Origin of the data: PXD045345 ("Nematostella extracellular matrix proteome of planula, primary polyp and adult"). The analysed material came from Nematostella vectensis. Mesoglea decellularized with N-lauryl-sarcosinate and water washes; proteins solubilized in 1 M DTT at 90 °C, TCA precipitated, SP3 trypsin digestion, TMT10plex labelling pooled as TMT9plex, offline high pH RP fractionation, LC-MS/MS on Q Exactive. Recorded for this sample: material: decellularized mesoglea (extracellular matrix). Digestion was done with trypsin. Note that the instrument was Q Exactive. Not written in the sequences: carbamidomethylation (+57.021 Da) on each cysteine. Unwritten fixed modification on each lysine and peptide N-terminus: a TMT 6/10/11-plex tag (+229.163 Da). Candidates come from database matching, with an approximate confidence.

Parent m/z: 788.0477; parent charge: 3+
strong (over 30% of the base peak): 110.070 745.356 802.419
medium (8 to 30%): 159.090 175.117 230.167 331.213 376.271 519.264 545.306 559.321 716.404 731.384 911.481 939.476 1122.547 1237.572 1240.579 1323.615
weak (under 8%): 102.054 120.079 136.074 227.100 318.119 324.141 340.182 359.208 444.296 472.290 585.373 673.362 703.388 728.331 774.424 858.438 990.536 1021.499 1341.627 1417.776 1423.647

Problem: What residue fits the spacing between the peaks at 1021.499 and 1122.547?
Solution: The peaks are 101.048 apart, matching threonine (T) with residue mass 101.048.

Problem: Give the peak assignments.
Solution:
175.117 → y1 +R
519.264 → y4 +LAC
745.356 → y6 +PE
858.438 → y7 +I
1021.499 → y8 +Y
1122.547 → y9 +T
1237.572 → y10 +D
1423.647 → y11 +W
545.306 → b3 +SID
731.384 → b4 +W
802.419 → b5 +A
939.476 → b6 +H
1240.579 → b8 +WD
1341.627 → b9 +T
318.119 → y2-NH3
728.331 → y6-NH3
1323.615 → b9-H2O
703.388 → a4
774.424 → a5
911.481 → a6
227.100 → internal PE
324.141 → internal HW
340.182 → internal IPE
102.054 → immonium E
110.070 → immonium H
136.074 → immonium Y
159.090 → immonium W
230.167 → tag ion

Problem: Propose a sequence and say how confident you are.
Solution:
1) SIDWAHWDTYIPELACR	almost certain

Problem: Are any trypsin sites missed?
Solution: No site was missed.

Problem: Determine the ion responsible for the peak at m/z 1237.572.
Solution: Identity of m/z 1237.572: y10 - the last 10 residues (DTYIPELACR), charge 1+.

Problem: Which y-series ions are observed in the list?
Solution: y1, y4, y6, y7, y8, y9, y10 and y11.